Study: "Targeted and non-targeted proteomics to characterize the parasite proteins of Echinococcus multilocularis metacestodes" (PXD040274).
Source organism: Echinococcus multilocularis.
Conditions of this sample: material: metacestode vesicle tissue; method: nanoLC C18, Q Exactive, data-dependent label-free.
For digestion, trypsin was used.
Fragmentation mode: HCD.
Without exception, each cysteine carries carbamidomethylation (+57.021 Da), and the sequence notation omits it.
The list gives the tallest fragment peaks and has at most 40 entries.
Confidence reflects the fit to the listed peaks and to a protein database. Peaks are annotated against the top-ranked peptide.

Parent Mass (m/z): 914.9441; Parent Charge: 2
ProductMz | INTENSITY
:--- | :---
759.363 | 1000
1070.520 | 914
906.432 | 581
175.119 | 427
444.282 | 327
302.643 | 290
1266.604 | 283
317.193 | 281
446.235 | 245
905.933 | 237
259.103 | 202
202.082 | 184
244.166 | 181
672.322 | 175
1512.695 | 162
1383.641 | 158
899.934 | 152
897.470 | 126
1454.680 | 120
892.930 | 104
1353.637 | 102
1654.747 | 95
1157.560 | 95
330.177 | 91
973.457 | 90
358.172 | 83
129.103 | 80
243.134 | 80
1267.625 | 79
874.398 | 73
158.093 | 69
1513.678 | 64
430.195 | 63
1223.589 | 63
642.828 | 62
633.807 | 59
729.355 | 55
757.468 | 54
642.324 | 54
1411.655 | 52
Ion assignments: y1 +R at 175.119 | y3 +AA at 317.193 | y4 +E at 446.235 | y7 +SPE at 759.363 | y8 +D at 874.398 | y9 +V at 973.457 | y12++ +PGR at 642.324 | b2 +NS at 202.082 | b3 +G at 259.103 | b4 +V at 358.172 | b11 at 1070.520 | b12 +S at 1157.560 | b14 +PE at 1383.641 | b15 +E at 1512.695 | y1-NH3 at 158.093 | y12-NH3 at 1266.604 | y12-NH3++ at 633.807 | y13-NH3 at 1353.637 | y14-NH3 at 1454.680 | a4 at 330.177 | parent-H2O++ at 905.933 | parent-NH3++ at 906.432 | y12++ isotope at 642.828
Leading candidate: NSGVTSPGRVDSPEEAAR
Probability: 99%
Runners-up: n/a
Modifications: none
Molecular formula: C73H121N25O30
Theoretical neutral mass: 1827.8711 Da
Precursor error: +1.4 ppm
Cleavages seen: 11 of 17
Neutral mass: 1827.874 Da
Order not fixed by the main ion series: N1-S2, T5-S6, P7-R9, P13-E14